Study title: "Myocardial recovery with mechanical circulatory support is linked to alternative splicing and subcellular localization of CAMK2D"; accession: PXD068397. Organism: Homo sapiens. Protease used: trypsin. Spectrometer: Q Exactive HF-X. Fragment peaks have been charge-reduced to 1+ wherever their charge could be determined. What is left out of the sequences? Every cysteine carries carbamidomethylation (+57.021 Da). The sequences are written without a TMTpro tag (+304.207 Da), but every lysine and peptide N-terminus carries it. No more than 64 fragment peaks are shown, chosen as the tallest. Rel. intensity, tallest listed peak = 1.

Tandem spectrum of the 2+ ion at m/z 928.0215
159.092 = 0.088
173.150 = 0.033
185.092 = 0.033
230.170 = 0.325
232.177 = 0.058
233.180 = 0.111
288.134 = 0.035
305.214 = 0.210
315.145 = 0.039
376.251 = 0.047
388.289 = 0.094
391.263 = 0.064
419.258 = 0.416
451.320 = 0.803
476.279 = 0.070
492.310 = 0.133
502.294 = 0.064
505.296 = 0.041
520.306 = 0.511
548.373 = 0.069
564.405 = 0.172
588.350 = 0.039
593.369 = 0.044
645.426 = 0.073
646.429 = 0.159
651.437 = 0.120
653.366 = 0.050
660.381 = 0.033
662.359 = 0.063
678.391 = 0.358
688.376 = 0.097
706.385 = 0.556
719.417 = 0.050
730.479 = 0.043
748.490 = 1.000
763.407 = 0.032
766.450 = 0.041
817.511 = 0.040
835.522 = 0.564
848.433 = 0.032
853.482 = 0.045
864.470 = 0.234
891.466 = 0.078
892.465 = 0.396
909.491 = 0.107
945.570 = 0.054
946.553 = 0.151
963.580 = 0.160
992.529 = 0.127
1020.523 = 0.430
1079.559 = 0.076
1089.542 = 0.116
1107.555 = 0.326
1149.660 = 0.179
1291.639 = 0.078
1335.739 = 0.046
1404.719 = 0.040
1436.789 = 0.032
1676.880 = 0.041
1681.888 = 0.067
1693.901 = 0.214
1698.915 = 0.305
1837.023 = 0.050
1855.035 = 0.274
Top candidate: NTWWQSPSIK [99%]
Modified residues: only the fixed ones; Elemental formula: C74[13C]14H133N17[15N]4O22; Calculated mass: 1854.0285 Da; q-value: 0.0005; Species: Homo sapiens; Observed mass: 1854.028 Da
Marked peaks: 159.092 Imm-W, 185.092 internal SP, 288.134 internal TW, 305.214 intact tag, 315.145 internal WQ, 391.263 a1+, 419.258 b1+, 451.320 y1+, 492.310 a2+, 502.294 b2-H2O+, 520.306 b2+, 564.405 y2+, 651.437 y3+, 678.391 a3+, 688.376 b3-H2O+, 706.385 b3+, 730.479 y4-H2O+, 748.490 y4+, 817.511 y5-H2O+, 835.522 y5+, 864.470 a4+, 892.465 b4+, 945.570 y6-H2O+, 946.553 y6-NH3+, 963.580 y6+, 992.529 a5+, 1020.523 b5+, 1079.559 a6+, 1089.542 b6-H2O+, 1107.555 b6+, 1149.660 y7+, 1291.639 b8+, 1335.739 y8+, 1404.719 b9+, 1436.789 y9+, 1855.035 parent+